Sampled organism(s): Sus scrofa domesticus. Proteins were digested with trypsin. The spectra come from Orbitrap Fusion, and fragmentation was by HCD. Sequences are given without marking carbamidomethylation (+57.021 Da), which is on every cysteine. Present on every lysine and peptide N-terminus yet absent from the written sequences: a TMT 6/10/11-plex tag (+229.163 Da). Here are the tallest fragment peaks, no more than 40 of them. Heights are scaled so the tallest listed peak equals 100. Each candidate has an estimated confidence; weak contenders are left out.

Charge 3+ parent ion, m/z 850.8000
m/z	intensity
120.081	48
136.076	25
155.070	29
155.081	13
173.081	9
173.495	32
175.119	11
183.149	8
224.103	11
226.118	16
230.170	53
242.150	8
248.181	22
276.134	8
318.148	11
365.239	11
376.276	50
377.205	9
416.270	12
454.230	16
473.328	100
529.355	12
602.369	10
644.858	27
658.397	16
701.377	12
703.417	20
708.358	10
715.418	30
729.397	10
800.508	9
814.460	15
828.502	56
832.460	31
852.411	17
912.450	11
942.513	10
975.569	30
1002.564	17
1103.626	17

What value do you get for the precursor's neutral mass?
First m/z − 1.00728, then × 3: 2549.378 Da.

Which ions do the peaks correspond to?
376.28 [y1], 473.33 [y2], 602.37 [y3], 703.42 [y4], 832.46 [y5], 1002.56 [y7], 416.27 [b2], 529.36 [b3], 658.40 [b4], 715.42 [b5], 828.50 [b6], 975.57 [b7], 1103.63 [b8], 800.51 [a6], 276.13 [internal FQ], 318.15 [internal GLM[+15.9949]], 120.08 [immonium F], 230.17 [whole tag]

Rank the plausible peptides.
SVIEGLFQQGLM[+15.9949]GIETEPK
Confidence: 99%

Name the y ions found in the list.
y1, y2, y3, y4, y5 and y7.

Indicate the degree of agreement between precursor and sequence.
We calculate m/z 850.8012, so the error is -1.4 ppm.

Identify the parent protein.
Short/branched chain specific acyl-CoA dehydrogenase, mitochondrial (ACADSB, A0A4X1SF08), residues 132 to 150; the same sequence is also encoded elsewhere (other genes: 7).

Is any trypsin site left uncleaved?
No.